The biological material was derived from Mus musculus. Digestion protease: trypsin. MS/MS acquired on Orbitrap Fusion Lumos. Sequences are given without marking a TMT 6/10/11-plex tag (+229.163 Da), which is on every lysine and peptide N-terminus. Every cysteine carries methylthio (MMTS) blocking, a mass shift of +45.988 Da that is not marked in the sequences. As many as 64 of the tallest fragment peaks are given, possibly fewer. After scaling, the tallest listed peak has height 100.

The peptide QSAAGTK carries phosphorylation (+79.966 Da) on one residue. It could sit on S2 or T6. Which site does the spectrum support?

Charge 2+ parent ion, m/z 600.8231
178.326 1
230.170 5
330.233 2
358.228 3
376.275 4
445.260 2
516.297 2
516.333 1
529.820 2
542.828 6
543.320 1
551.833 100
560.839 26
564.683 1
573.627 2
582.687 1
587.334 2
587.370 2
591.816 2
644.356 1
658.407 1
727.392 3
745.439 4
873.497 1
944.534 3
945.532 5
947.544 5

Site: T6. Peptide: QSAAGT(ph)K. T6 fits b2 at 445.260, b3 at 516.297 and b4 at 587.334; the alternative, S2, fails to.

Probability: 99%
Fragment matches: 376.275: y1, 358.228: b1, 445.260: b2, 516.297: b3, 587.334: b4, 644.356: b5, 516.333: y3-H3PO4, 587.370: y4-H3PO4, 658.407: y5-H3PO4, 745.439: y6-H3PO4, 727.392: b6-H3PO4, 330.233: a1, 551.833: parent-H3PO4(2+), 591.816: parent-H2O(2+), 230.170: whole tag